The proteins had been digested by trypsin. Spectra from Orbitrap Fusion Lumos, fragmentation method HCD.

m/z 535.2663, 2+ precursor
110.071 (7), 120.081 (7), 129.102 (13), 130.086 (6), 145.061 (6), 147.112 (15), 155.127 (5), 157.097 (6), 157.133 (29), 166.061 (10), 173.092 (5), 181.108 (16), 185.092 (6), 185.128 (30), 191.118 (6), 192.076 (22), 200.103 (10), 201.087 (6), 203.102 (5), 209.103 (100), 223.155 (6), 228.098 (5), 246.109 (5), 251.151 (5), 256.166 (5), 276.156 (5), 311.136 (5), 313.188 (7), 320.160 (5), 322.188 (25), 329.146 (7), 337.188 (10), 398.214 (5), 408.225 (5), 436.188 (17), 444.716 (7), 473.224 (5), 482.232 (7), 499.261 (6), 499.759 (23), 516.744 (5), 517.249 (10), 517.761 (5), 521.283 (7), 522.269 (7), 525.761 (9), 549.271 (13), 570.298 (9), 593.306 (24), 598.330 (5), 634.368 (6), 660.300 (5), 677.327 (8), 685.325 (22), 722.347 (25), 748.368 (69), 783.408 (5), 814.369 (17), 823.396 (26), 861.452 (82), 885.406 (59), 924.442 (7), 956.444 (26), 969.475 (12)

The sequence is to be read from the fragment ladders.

The precursor at m/z 535.2663 with charge 2+ has a neutral mass of 1068.518 Da.

y series from the C-terminal end, starting value H2O + H+ (19.018):
y1 155.127: +136.109 = K(+8.01)
y3 398.214: +243.087 = a gap (could be D + Q, or E + N, or G + W, in either order)
y4 499.261: +101.047 = T
y5 570.298: +71.037 = A
y6 685.325: +115.027 = D
y7 814.369: +129.044 = E
y8 885.406: +71.037 = A
y9 956.444: +71.038 = A
Spacing between the final y ion and MH+: 113.08 = L/I

b ions, from the N-terminus, starting at a proton (1.007):
b2 185.128: +184.121 = a gap (could be A + L/I, in either order)
b3 256.166: +71.038 = A

Together the steps give LAAEDAT<243.087>K[Label:13C(6)15N(2)], with each open stretch written as its mass. Each L may be isoleucine.

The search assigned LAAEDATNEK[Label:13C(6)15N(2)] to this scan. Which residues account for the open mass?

Gap 243.087 -> NE (243.086)
Peptide mass: 1068.518 Da (calculated).

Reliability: 99%
Peak assignments: 155.127 -> y1; 157.133 -> a2; 185.128 -> b2; 256.166 -> b3; 398.214 -> y3; 499.261 -> y4; 570.298 -> y5; 685.325 -> y6; 814.369 -> y7; 885.406 -> y8; 956.444 -> y9